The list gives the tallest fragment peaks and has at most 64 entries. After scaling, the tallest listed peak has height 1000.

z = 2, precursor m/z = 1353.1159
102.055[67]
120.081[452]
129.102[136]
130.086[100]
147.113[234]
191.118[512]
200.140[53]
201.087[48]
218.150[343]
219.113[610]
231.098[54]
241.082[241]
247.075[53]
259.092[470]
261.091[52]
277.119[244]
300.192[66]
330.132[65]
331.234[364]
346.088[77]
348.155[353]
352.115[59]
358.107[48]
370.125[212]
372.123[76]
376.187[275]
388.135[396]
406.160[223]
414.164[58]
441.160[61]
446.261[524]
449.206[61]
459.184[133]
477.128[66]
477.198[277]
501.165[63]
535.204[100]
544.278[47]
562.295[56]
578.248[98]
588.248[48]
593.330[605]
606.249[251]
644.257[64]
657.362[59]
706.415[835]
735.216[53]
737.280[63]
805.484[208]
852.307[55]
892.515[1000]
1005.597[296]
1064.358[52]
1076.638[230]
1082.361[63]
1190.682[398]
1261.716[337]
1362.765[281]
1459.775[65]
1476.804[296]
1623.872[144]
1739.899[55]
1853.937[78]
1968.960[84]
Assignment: AFEEEMDDDFNTANAISVLFDLAK [firm]
Modifications: none; Theoretical neutral mass: 2704.2214 Da; Precursor error: -1.5 ppm; From protein: Cysteine--tRNA ligase (cysS, Q06752); Precursor neutral mass: 2704.217 Da
Ion assignments:
102.055[67] immonium E
120.081[452] immonium F
129.102[136] y1-H2O
130.086[100] y1-NH3
147.113[234] y1
191.118[512] a2
200.140[53] y2-H2O
201.087[48] ?
218.150[343] y2
219.113[610] b2
231.098[54] int EE-CO
241.082[241] int EE-H2O
247.075[53] int MD
259.092[470] int EE
261.091[52] int EM
277.119[244] int FE
300.192[66] int ISV
330.132[65] ?
331.234[364] y3
346.088[77] int DDD
348.155[353] b3
352.115[59] ?
358.107[48] ?
370.125[212] int EEE-H2O
372.123[76] ?
376.187[275] int LFD
388.135[396] int EEE
406.160[223] int FEE
414.164[58] ?
441.160[61] ?
446.261[524] y4
449.206[61] a4
459.184[133] b4-H2O
477.128[66] int MDDD
477.198[277] b4
501.165[63] ?
535.204[100] int FEEE
544.278[47] ?
562.295[56] ?
578.248[98] ?
588.248[48] ?
593.330[605] y5
606.249[251] ?
644.257[64] ?
657.362[59] ?
706.415[835] y6
735.216[53] ?
737.280[63] b6
805.484[208] y7
852.307[55] b7
892.515[1000] y8
1005.597[296] y9
1064.358[52] b9-H2O
1076.638[230] y10
1082.361[63] b9
1190.682[398] y11
1261.716[337] y12
1362.765[281] y13
1459.775[65] y14-NH3
1476.804[296] y14
1623.872[144] y15
1739.899[55] ?
1853.937[78] y17
1968.960[84] y18

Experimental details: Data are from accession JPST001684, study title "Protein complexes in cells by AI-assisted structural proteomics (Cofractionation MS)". The sample under study is from Bacillus subtilis subsp. subtilis str. 168. Recorded for this sample: strain: 168. The digestion used trypsin. Recorded on Q Exactive.